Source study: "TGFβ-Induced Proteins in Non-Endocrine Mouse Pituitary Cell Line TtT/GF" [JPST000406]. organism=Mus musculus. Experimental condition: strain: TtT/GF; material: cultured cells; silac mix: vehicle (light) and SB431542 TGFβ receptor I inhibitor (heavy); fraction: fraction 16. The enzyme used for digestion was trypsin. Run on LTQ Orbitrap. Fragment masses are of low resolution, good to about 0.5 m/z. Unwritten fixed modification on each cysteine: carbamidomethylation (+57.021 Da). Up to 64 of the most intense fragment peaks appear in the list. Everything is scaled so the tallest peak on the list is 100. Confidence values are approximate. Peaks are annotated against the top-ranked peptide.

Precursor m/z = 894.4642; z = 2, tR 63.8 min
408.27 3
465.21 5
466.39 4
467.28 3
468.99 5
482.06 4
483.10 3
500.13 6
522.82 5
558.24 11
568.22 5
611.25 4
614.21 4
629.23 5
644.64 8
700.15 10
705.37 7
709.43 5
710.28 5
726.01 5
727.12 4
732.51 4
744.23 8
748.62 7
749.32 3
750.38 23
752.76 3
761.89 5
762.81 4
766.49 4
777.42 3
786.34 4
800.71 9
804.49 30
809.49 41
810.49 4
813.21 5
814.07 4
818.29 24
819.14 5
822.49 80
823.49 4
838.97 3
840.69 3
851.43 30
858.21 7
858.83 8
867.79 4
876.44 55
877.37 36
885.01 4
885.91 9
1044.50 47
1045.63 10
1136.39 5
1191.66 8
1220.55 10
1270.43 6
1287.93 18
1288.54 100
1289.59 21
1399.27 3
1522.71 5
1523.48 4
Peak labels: y4+ = 408.27 | y5+ = 568.22 | y6+ = 705.37 | y7+ = 818.29 | y9+ = 1044.50 | y9++ = 522.82 | y10+ = 1191.66 | y11+ = 1288.54 | y11++ = 644.64 | y14++ = 809.49 | b5+ = 500.13 | b7+ = 744.23 | b11+ = 1220.55 | b14+ = 1522.71 | y12-H2O++ = 700.15 | b5-H2O+ = 482.06 | y7+ 13C = 819.14 | y9+ 13C = 1045.63 | y11+ 13C = 1289.59
Peptide candidates:
1) GISNQPFPELHCAALK[Label:13C(6)], very high, 99%
Calculated monoisotopic mass: 1786.9132 Da; Precursor mass error: +0.4 ppm; Intensity explained: 42%; Protein match: 26S proteasome non-ATPase regulatory subunit 5 (Psmd5, Q8BJY1); Residues the ladder does not order: G1-I2, S3-Q5, P8-E9, L15-K16